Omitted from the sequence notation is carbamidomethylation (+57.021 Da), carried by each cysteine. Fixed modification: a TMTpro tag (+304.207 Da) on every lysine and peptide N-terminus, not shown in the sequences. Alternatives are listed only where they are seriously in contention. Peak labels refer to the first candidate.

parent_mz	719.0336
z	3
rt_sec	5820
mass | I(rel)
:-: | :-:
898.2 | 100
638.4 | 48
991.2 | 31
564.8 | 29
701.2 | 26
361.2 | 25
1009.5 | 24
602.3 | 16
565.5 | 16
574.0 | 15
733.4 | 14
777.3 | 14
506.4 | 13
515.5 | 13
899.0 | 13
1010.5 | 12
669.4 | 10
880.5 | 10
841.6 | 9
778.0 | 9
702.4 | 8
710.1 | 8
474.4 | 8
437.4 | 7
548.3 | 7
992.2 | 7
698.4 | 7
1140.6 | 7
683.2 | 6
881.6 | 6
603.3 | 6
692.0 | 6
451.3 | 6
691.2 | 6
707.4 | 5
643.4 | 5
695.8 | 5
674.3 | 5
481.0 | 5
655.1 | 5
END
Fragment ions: 361.2 (y2+), 474.4 (y3+), 515.5 (b7-H2O++), 548.3 (b2+), 564.8 (b8-H2O++), 574.0 (b8++), 602.3 (y4+), 603.3 (y4+ 13C), 638.4 (b9++), 733.4 (y5+), 777.3 (b11++), 841.6 (b12++), 880.5 (y6+), 881.6 (y6+ 13C), 898.2 (b13++), 991.2 (b14++), 1009.5 (y7+), 1010.5 (y7+ 13C)
Call: ENPLDSSVEFMQIWR
How sure: 0.99
PTMs: only the fixed ones
Chemical formula: C90[13C]7H148N22[15N]2O29S
Intensity explained: 68%
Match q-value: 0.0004
Source protein: Secretagogin (SCGN, O76038)
Position in protein: 101-115
Protein's organism: Homo sapiens
Neutral mass: 2154.079 Da

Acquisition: The sample is from Homo sapiens. Recorded for this sample: material: retina (macular punch inferior to fovea); mixed in multiplex: post-mortem interval 12 h and 18 h, 7 donors; fraction: high pH fraction 28% acetonitrile. Proteins were proteolysed with trypsin. The instrument was Orbitrap Eclipse, and the fragmentation method was CID. Fragment m/z values are accurate only to about 0.5.